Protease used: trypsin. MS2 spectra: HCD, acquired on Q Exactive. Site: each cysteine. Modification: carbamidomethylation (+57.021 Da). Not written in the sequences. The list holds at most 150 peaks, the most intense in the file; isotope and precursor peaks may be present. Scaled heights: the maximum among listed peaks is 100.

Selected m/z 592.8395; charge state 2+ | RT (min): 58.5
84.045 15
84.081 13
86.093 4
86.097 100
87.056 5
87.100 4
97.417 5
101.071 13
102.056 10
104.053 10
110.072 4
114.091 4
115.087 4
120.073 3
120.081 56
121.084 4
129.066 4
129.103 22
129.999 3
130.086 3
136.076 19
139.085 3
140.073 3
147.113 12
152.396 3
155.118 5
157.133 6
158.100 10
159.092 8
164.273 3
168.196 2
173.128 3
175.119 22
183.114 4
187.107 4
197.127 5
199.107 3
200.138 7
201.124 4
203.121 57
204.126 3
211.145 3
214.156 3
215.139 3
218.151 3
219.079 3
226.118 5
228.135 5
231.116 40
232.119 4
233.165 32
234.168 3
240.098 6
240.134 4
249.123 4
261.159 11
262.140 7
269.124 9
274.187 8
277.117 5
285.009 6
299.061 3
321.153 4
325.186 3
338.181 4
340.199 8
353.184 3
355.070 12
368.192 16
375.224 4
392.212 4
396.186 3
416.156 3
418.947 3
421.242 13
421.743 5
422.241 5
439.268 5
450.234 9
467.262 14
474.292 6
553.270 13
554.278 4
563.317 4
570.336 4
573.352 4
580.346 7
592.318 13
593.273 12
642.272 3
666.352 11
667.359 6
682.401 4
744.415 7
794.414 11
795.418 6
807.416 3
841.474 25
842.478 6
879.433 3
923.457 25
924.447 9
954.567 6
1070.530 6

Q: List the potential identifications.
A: MVLPGNVVIDK - 99%

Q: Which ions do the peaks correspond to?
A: 84.081 imm(K-NH3) | 86.097 imm(L/I) | 87.056 imm(N) | 87.100 imm(L/I) 13C | 104.053 imm(M) | 129.103 y1-H2O | 130.086 y1-NH3 | 147.113 y1 | 203.121 a2 | 204.126 a2 13C | 231.116 b2 | 232.119 b2 13C | 262.140 y2 | 269.124 int(PGN) | 368.192 int(PGNV) | 375.224 y3 | 421.242 y8 2+ | 421.743 y8 2+ 13C | 422.241 y8 2+ 13C2 | 467.262 int(PGNVV) | 474.292 y4 | 580.346 int(PGNVVI) | 744.415 y7 | 841.474 y8 | 842.478 y8 13C | 954.567 y9

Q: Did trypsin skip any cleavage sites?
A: The peptide contains none.

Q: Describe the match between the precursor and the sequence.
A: The m/z should be 592.8390 in theory, so the error is +0.8 ppm.